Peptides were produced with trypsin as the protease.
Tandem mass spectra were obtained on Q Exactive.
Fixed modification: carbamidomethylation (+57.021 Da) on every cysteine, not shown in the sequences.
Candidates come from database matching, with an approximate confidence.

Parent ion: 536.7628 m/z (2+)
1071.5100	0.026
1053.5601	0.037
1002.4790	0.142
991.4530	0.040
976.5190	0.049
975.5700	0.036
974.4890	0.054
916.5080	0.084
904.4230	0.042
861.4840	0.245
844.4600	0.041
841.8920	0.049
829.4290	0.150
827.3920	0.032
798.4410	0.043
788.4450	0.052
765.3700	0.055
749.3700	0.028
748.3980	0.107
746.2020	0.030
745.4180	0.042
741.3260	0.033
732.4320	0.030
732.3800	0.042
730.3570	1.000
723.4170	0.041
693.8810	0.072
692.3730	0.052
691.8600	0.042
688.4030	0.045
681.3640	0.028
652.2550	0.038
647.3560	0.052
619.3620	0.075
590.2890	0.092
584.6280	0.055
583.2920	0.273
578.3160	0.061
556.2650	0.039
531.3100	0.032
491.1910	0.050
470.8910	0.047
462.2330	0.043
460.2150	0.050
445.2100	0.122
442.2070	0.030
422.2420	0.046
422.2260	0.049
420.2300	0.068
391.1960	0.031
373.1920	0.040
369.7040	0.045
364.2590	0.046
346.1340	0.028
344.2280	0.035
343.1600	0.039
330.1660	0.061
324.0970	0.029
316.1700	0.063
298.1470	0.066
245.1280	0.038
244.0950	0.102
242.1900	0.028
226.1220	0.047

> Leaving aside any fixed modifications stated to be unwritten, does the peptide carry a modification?
No, nothing to report.

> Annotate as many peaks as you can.
420.23 is y3; 583.29 is y4; 730.36 is y5; 829.43 is y6; 244.10 is b3; 343.16 is b4

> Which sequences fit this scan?
AGDVFYCLK (secure, 98%)

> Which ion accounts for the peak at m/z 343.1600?
The peak at m/z 343.1600 is assigned to b4, which represents the first 4 residues (AGDV), charge 1+.

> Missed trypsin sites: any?
The peptide contains none.

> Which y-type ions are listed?
y3, y4, y5 and y6.

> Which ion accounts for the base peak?
m/z: 730.3570 | Ion: y5 | Description: the last 5 residues (FYCLK), charge 1+